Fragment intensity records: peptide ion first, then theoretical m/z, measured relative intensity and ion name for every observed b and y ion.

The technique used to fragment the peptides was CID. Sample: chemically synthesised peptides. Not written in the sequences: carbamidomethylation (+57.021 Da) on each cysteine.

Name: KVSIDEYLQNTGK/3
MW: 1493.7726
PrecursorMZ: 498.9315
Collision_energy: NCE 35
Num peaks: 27
204.134 4 y2
228.171 2 b2
274.145 8 y5++
305.182 5 y3
330.687 28 y6++
336.682 4 b6++
412.219 25 y7++
418.213 20 b7++
419.225 35 y4
428.287 10 b4
474.755 38 b8++
476.740 5 y8++
534.254 3 y9++
538.785 14 b9++
543.314 7 b5
547.283 100 y5
590.796 2 y10++
595.806 5 b10++
634.312 4 y11++
646.330 11 b11++
660.367 37 y6
672.356 34 b6
674.841 6 b12++
683.846 2 y12++
823.431 5 y7
835.420 43 b7
948.504 6 b8

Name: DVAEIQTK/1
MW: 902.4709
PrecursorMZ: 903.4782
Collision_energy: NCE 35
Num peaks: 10
286.140 6 b3
376.219 37 y3
415.182 89 b4
489.303 100 y4
528.266 81 b5
618.346 41 y5
656.325 10 b6
689.383 55 y6
757.373 35 b7
788.451 93 y7

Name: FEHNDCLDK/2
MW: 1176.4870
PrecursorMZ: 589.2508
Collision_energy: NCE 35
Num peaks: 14
262.140 3 y2
277.118 3 b2
414.177 6 b3
451.195 100 y7++
516.198 6 b8++
528.220 3 b4
535.254 11 y4
643.247 11 b5
650.281 6 y5
764.324 22 y6
803.278 2 b6
901.383 16 y7
916.362 4 b7
1031.389 18 b8

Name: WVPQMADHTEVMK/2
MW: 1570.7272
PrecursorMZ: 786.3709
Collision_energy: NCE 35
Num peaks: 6
643.797 100 y11++
744.371 3 y6
859.398 2 y7
930.435 3 y8
1061.475 4 y9
1286.587 9 y11

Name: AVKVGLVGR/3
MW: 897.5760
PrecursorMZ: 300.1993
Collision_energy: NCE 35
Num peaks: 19
166.108 9 y3++
171.113 18 b2
175.119 14 y1
199.642 1 b4++
222.650 6 y4++
228.152 2 b5++
232.140 24 y2
251.161 2 y5++
284.694 19 b6++
331.209 25 y3
334.229 9 b7++
362.739 3 b8++
364.742 100 y7++
398.276 7 b4
414.277 14 y8++
444.293 4 y4
455.298 2 b5
501.314 2 y5
568.382 5 b6

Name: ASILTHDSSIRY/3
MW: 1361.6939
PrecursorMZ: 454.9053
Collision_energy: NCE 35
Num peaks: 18
159.076 7 b2
226.137 1 y3++
272.160 4 b3
312.179 1 b6++
313.169 2 y5++
338.182 1 y2
385.245 7 b4
413.209 2 b8++
439.212 10 y7++
489.736 55 y8++
513.267 1 b10++
538.298 6 y4
546.278 70 y9++
591.317 3 b11++
602.820 100 y10++
625.330 4 y5
646.336 25 y11++
740.357 2 y6

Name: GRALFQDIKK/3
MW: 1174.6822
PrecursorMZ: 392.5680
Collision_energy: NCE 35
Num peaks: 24
143.087 1 b3++
147.113 10 y1
194.650 29 y3++
199.629 2 b4++
214.130 6 b2
252.163 9 y4++
273.163 24 b5++
275.208 14 y2
285.167 16 b3
316.192 9 y5++
337.193 18 b6++
398.251 56 b4
446.269 3 y7++
451.248 5 b8++
481.787 7 y8++
503.319 100 y4
515.296 12 b9++
545.319 58 b5
559.838 2 y9++
631.377 32 y5
673.378 5 b6
778.446 3 y6
788.405 17 b7
901.489 12 b8

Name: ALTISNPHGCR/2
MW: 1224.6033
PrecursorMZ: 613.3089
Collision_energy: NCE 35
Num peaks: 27
175.119 5 y1
185.128 5 b2
286.176 15 b3
313.645 2 y5++
335.150 5 y2
370.666 4 y6++
392.171 27 y3
399.260 6 b4
414.182 10 y7++
417.727 2 b8++
446.238 4 b9++
470.725 21 y8++
486.292 8 b5
521.248 81 y9++
526.253 5 b10++
529.230 100 y4
577.790 29 y10++
600.335 14 b6
626.283 85 y5
697.388 4 b7
740.326 34 y6
827.358 71 y7
834.447 18 b8
891.468 5 b9
940.442 14 y8
1041.489 15 y9
1051.499 9 b10